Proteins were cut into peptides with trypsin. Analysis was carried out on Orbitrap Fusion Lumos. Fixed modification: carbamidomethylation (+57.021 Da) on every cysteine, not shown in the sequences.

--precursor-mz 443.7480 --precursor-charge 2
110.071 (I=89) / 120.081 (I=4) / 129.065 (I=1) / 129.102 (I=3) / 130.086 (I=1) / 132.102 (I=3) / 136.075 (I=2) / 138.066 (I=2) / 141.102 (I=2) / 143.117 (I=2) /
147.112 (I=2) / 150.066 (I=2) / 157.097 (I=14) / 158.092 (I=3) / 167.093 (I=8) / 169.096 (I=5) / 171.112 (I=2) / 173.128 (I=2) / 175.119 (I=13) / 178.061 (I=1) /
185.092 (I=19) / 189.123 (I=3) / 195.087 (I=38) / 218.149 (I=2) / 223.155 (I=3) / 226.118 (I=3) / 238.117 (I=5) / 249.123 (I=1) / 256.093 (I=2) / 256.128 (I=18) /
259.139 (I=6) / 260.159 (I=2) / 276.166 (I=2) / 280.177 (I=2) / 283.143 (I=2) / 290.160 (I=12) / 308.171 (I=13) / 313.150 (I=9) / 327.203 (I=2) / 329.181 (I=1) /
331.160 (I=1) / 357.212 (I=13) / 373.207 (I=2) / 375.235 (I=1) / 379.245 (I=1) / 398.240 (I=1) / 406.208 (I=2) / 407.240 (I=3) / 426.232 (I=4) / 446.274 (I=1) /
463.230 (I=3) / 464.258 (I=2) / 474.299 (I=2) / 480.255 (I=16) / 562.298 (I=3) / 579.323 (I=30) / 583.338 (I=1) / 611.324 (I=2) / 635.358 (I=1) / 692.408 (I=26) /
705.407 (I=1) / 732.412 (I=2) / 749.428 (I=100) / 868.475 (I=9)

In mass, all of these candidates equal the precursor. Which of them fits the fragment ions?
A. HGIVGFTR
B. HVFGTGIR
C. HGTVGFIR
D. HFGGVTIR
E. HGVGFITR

A - HGIVGFTR. Totals of matched b and y ions: 11 for A, 3 for B, 4 for C, 2 for D and 6 for E.

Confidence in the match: confident
Peak labels: 749.428: y7, 110.071: imm H, 195.087: b2, 579.323: y5, 692.408: y6, 480.255: y4, 157.097: internal VG, 308.171: b3, 175.119: y1, 290.160: b3-H2O, 167.093: a2, 259.139: y2-NH3, 120.081: imm F, 158.092: y1-NH3, 129.102: internal VG-CO, 407.240: b4, 562.298: y5-NH3, 463.230: y4-NH3, 276.166: y2, 464.258: b5, 143.117: internal GI-CO, 406.208: y3-NH3, 171.112: internal GI, 280.177: a3, 611.324: b6, 327.203: internal GIVG, 583.338: a6, 249.123: internal FT, 379.245: a4